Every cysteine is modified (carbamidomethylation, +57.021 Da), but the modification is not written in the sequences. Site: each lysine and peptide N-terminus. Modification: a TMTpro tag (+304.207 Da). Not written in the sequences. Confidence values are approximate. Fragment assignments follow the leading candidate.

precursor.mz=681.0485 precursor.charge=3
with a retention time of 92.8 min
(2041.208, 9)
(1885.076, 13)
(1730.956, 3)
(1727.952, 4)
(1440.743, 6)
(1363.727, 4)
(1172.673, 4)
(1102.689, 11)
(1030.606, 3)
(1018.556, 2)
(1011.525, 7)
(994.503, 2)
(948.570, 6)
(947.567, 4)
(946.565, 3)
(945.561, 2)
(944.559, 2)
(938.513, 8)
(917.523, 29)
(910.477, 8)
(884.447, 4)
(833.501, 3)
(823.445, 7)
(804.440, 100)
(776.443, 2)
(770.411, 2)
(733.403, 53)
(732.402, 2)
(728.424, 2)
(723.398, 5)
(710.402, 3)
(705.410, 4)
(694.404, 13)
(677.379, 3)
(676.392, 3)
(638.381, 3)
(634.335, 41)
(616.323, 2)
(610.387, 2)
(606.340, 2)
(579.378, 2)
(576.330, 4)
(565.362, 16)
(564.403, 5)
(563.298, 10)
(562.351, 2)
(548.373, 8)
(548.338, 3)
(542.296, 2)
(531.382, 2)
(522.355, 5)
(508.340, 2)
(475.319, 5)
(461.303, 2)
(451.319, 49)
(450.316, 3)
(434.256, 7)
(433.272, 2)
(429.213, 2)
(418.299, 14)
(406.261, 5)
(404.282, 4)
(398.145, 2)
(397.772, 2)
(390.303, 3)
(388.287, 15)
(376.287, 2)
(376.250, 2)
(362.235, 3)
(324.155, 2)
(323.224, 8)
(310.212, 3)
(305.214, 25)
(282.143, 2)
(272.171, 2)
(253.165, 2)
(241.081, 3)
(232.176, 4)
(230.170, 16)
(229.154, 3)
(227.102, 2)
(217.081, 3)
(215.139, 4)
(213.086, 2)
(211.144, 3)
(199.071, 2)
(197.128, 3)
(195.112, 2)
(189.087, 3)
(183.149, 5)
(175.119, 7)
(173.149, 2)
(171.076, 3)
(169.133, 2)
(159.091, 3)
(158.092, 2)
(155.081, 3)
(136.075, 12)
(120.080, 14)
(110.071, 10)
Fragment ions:
451.319	y1
565.362	y2
694.404	y3
823.445	y4
910.477	y5
1011.525	y6
434.256	b1
563.298	b2
634.335	b3
733.403	b4
804.440	b5
917.523	b6
1030.606	b7
548.338	y2-NH3
676.392	y3-H2O
677.379	y3-NH3
994.503	y6-NH3
616.323	b3-H2O
406.261	a1
606.340	a3
705.410	a4
776.443	a5
171.076	internal TS-H2O
189.087	internal TS
197.128	internal LT-H2O
199.071	internal SE-H2O
215.139	internal LT
217.081	internal SE
305.214	tag ion
Possible identities:
#1 EEAVALLTSEENK 99%
Modified residues: only the fixed ones
Formula: C76[13C]14H151N17[15N]4O31
Error: +0.0 ppm
Matched intensity: 56%
Protein: E3 ubiquitin-protein ligase PDZRN3 (Pdzrn3, Q69ZS0)
Precursor neutral mass: 2040.124 Da

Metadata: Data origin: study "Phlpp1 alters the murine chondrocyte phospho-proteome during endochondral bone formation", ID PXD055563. Taxon: Mus musculus. Experimental condition: material: chondrocytes; extract: total protein (unenriched); fraction: 09. Protein cleavage by trypsin. Data were collected on Orbitrap Fusion Lumos.